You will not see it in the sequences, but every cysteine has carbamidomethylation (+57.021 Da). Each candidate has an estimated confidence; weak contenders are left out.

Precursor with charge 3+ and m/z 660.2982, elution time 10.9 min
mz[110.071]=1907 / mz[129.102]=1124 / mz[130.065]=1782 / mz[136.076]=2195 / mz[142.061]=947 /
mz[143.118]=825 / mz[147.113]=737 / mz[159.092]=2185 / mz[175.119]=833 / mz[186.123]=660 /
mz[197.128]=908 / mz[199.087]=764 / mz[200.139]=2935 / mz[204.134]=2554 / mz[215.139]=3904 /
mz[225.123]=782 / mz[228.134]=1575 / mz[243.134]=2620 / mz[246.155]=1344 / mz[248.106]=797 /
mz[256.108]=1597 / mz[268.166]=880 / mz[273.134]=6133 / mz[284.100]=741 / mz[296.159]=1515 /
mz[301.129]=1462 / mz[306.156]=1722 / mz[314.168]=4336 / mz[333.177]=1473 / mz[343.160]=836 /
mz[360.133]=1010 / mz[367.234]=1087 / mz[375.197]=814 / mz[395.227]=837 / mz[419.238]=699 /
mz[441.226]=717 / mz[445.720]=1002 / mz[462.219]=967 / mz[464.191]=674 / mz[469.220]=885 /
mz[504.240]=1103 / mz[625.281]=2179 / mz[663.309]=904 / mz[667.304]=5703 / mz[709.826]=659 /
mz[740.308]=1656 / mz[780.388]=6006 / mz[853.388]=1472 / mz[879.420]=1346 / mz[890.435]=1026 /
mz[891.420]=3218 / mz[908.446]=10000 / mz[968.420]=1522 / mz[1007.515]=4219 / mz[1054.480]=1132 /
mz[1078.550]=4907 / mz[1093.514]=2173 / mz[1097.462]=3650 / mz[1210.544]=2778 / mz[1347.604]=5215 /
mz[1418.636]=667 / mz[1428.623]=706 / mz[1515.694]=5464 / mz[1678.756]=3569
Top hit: NWYPAHIEDIDYEEGK [0.99]
Modifications: none
Elemental formula: C90H123N21O30
Theoretical neutral mass: 1977.8745 Da
Mass error: -0.9 ppm
Share of listed intensity explained: 42%
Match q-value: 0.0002
Observed mass: 1977.873 Da
Residues the ladder does not order: N1-W2
Marked peaks:
Imm-H 110.07
y1-H2O 129.10
Imm-Y 136.08
y1 147.11
Imm-W 159.09
y2-H2O 186.12
y2 204.13
a2 273.13
b2-NH3 284.10
b2 301.13
internal-PAH 306.16
y3 333.18
internal-PAHI 419.24
y4 462.22
b3 464.19
internal-YPAH 469.22
y5 625.28
internal-PAHIED 663.31
y12(2+) 709.83
y6 740.31
y7 853.39
y8 968.42
y9 1097.46
y10 1210.54
y11 1347.60
y12 1418.64
y13 1515.69
y14 1678.76

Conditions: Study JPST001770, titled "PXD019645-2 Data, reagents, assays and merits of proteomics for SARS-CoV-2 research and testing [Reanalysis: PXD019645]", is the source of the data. Protein digestion was performed with trypsin. MS used: Orbitrap Fusion Lumos.